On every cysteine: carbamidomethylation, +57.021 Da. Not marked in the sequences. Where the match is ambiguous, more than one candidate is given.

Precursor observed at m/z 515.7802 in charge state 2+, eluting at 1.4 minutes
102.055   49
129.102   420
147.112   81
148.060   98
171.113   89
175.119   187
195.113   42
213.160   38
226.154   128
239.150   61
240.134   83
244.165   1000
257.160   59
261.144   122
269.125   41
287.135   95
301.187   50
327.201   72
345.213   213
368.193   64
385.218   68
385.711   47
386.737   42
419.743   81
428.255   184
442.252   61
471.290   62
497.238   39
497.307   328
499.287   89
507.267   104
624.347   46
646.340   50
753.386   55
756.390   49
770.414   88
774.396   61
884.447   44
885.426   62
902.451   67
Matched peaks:
imm. E	102.055
y1+	148.060
b2-H2O+	239.150
b2-NH3+	240.134
b2+	257.160
y2+	261.144
b3-NH3+	368.193
b3+	385.218
b6++	385.711
b7++	442.252
KEQL internal	499.287
p-NH3++	507.267
b5-H2O+	624.347
y5+	646.340
b6-NH3+	753.386
y6-H2O+	756.390
b6+	770.414
y6+	774.396
y7-H2O+	884.447
y7-NH3+	885.426
y7+	902.451
Call: KQQKEQLE 99%
Modified residues: none
Molecular formula: C43H75N13O16
Calculated mass: 1029.5455 Da
Precursor mass error: +0.4 ppm
Bond coverage: 5 of 7
Species: Homo sapiens
Precursor neutral mass: 1029.546 Da
Order taken from the database: K4-Q6

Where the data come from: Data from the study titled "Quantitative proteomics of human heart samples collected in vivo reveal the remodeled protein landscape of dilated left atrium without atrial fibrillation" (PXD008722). Sample origin: Homo sapiens. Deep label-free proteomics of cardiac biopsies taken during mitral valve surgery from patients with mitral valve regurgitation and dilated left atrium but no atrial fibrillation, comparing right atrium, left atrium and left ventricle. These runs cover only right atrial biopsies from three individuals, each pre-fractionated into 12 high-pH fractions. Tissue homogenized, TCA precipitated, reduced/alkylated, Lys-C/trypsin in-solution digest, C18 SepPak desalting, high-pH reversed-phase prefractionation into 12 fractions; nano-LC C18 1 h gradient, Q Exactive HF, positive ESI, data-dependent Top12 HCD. The sample: material: right atrium biopsy; clinical group: mitral valve regurgitation; fraction: 4. Protein digestion was performed with trypsin. Precursor fragmentation: HCD.